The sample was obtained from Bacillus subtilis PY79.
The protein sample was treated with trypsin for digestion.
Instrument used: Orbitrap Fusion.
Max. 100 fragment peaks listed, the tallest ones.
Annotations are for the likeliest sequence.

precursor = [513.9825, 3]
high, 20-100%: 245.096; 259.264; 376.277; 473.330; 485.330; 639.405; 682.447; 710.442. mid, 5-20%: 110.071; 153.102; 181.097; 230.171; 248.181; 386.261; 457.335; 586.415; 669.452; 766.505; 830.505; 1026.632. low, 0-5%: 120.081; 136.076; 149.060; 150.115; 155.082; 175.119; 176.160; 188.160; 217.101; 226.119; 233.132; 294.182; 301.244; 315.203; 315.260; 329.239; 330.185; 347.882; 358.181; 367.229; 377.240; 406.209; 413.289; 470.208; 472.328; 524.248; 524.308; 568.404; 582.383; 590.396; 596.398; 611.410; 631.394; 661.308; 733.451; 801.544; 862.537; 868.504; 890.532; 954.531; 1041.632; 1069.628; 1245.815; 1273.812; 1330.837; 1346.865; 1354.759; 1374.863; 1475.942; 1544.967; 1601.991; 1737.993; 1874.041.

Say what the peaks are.
y1 (376.277) | y2 (473.330) | y3 (586.415) | y4 (733.451) | y4²⁺ (367.229) | y5 (830.505) | b1 (329.239) | b2 (386.261) | b3 (485.330) | b4 (582.383) | b5 (639.405) | b6 (710.442) | b8 (954.531) | y3-H2O (568.404) | y4-CH4SO (669.452) | y5-CH4SO (766.505) | b8-CH4SO (890.532) | a1 (301.244) | a3 (457.335) | a5 (611.410) | a6 (682.447) | internal PG (155.082) | internal PM[+15.9949]-CO (217.101) | internal PGA (226.119) | internal PM[+15.9949] (245.096) | internal PM[+15.9949]L (358.181) | internal PGAPM[+15.9949] (470.208) | intact tag (230.171)

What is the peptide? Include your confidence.
  [+229.1629]-VGVPGAPM[+15.9949]LPK[+229.1629] (confidence 0.99)

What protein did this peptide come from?
NAD-dependent malic enzyme 3 (malS, O34389), residues 505 to 515.

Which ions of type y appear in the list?
y1, y2, y3, y4 and y5.